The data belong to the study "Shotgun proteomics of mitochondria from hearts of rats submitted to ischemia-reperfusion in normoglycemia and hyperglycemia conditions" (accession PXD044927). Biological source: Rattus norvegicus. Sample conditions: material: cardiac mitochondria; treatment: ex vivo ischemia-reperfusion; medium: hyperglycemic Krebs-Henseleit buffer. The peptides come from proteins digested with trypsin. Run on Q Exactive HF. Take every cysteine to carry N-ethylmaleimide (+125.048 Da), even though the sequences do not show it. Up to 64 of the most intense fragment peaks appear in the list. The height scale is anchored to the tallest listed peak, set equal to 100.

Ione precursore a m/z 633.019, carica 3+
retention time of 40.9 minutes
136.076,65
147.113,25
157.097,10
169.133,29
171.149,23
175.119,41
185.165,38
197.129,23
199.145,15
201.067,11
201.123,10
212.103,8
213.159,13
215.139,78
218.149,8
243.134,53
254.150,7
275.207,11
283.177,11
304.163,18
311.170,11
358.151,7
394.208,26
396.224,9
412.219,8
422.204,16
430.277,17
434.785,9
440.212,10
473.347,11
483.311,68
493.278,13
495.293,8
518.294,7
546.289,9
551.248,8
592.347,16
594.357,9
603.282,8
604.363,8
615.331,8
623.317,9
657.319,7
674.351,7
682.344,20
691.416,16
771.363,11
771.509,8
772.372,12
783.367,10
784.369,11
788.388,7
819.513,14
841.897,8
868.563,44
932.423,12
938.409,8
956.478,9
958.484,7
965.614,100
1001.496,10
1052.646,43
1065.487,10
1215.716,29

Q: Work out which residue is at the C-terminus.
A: Lysine (K)

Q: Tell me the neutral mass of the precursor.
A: Neutral mass: 1896.035 Da; formula: (m/z − 1.00728) × 3.

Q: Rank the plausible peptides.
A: LEEGGPVYSPPAQVVVKK (0.99)

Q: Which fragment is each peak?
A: y1+ +K 147.113, y2+ +K 275.207, y4+ +VV 473.347, y7+ +AQV 771.509, y8+ +P 868.563, y8++ 434.785, y9+ +P 965.614, y9++ 483.311, y10+ +S 1052.646, y11+ +Y 1215.716, b2+ +LE 243.134, b7+ 682.344, a2+ 215.139, internal-PV-CO 169.133, internal-VV-CO 171.149, internal-PV 197.129, internal-VV 199.145, internal-GGP 212.103, internal-GPV 254.150, internal-GGPV 311.170, internal-PPAQ 394.208, internal-PAQV 396.224, internal-PPAQV 493.278, internal-PAQVV 495.293, internal-PPAQVV 592.347, internal-PAQVVV 594.357, Y immonium 136.076

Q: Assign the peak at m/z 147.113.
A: You are looking at y1+ at m/z 147.113, which corresponds to the last residue (K), charge 1+.

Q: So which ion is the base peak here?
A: The peak at m/z 965.614 is the ion y9+, which here means the last 9 residues (PPAQVVVKK), charge 1+.